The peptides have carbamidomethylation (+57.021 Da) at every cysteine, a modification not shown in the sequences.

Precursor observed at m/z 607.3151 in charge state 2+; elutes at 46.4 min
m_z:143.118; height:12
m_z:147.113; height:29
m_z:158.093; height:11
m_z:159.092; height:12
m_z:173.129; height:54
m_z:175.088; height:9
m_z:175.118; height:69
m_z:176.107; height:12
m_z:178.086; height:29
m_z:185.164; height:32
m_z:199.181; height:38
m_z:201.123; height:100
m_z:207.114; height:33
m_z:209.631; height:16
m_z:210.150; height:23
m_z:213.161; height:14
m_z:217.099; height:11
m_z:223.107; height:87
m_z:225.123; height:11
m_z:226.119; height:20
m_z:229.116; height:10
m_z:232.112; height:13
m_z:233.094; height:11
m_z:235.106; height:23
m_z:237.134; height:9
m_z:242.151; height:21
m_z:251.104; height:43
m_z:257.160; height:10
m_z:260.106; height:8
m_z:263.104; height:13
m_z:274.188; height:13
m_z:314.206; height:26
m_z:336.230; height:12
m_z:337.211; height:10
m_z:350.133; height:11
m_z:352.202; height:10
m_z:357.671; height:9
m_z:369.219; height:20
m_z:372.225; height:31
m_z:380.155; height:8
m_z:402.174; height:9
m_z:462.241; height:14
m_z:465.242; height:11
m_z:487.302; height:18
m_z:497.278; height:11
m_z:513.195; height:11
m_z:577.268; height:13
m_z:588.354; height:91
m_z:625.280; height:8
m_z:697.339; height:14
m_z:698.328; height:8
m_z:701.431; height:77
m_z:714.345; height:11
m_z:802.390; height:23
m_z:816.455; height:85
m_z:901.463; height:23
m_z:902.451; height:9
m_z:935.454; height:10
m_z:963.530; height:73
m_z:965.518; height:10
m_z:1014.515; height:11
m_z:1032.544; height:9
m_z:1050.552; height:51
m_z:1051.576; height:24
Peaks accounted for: [(158.093, "y1-NH3"), (175.118, "y1"), (223.107, "a2"), (233.094, "b2-H2O"), (251.104, "b2"), (257.160, "y2-NH3"), (263.104, "int(FD)"), (274.188, "y2"), (350.133, "int(SFD)"), (380.155, "b3-H2O"), (487.302, "y4"), (513.195, "b4"), (588.354, "y5"), (701.431, "y6"), (816.455, "y7"), (963.530, "y8"), (1032.544, "y9-H2O"), (1050.552, "y9")]
Peptide matches: {"YSFDITNVVR": "99%"}
Formula: C55H84N14O17
Theoretical neutral mass: 1212.6139 Da
Precursor neutral mass: 1212.616 Da
Residues whose order the peaks leave open: N7-V8

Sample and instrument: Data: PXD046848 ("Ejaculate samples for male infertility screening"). Taxonomy: Homo sapiens. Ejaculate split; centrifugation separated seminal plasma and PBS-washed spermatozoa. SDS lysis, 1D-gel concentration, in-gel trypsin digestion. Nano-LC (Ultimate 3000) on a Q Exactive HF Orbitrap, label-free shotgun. Protease used: trypsin. The peptides were measured on Q Exactive HF.